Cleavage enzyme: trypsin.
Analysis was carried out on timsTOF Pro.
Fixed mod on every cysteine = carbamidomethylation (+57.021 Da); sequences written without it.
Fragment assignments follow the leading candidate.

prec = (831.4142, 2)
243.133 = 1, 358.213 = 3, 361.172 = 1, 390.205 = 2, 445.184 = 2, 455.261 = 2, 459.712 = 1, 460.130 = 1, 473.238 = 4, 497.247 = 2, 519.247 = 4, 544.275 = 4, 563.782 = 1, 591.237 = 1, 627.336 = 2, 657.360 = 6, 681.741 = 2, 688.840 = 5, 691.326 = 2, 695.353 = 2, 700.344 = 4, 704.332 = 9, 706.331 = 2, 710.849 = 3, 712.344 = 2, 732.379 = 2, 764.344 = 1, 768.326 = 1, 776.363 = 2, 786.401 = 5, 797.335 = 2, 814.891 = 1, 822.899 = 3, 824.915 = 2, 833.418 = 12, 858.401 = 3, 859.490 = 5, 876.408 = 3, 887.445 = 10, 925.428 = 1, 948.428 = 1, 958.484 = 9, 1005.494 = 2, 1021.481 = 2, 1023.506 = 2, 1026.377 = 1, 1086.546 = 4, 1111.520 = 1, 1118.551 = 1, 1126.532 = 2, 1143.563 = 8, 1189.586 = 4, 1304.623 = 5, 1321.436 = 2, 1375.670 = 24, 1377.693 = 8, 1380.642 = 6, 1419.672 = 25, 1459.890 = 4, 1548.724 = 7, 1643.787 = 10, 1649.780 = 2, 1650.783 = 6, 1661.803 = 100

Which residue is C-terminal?
K (lysine).

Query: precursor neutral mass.
Computed: 1660.814 Da. Method: (m/z − 1.00728) × 2.

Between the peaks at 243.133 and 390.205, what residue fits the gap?
Gap of 147.072 observed, consistent with residue mass 147.068 for phenylalanine (F).

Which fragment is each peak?
358.213 (y3); 473.238 (y4); 544.275 (y5); 657.360 (y6); 786.401 (y7); 887.445 (y8); 958.484 (y9); 1086.546 (y10); 1143.563 (y11); 1419.672 (y13); 1548.724 (y14); 243.133 (b2); 390.205 (b3); 519.247 (b4); 704.332 (b6); 876.408 (b8); 1118.551 (b10); 1189.586 (b11); 1304.623 (b12); 1126.532 (y11-NH3); 563.782 (y11-NH3^2+); 858.401 (b8-H2O); 822.899 (precursor-NH3^2+); 1661.803 (precursor)

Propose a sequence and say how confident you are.
IEFEGQATEIADPNK (fairly confident, 90%)

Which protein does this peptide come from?
Uncharacterized protein (AM588_10006240, A0A0W8DI62), residues 241 to 255; it is shared, with other genes numbering 1.

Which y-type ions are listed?
y3, y4, y5, y6, y7, y8, y9, y10, y11, y13 and y14.

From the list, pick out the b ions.
b2, b3, b4, b6, b8, b10, b11 and b12.